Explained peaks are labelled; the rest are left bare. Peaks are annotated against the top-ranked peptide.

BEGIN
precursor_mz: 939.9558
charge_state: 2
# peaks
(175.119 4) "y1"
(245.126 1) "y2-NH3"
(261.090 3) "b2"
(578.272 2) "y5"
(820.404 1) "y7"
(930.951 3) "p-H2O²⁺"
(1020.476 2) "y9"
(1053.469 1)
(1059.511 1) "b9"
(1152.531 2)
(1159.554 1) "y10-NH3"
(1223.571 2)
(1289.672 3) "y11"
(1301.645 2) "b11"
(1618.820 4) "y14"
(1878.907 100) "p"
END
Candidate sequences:
  MELSEIRAELENMASR (confidence 90%)
PTMs: none
Chemical formula: C76H131N23O28S2
Monoisotopic mass: 1877.8975 Da
Bond coverage: 6 of 15
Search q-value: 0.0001
Source protein: Peptide chain release factor 2 (prfB, P28367)
Protein positions: 1-16
Organism: Bacillus subtilis
Neutral mass: 1877.897 Da
Stretches of unproven order: M1-E2, L3-E5, I6-R7, A8-E9, L10-E11, N12-S15

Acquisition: Origin (species): Bacillus subtilis subsp. subtilis str. 168. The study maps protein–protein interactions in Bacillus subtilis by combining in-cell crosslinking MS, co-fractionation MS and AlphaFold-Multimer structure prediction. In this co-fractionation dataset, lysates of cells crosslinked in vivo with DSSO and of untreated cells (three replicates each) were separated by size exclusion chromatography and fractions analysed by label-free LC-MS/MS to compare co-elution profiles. The sample: strain: 168. Enzyme used for proteolysis: trypsin. Run on Q Exactive.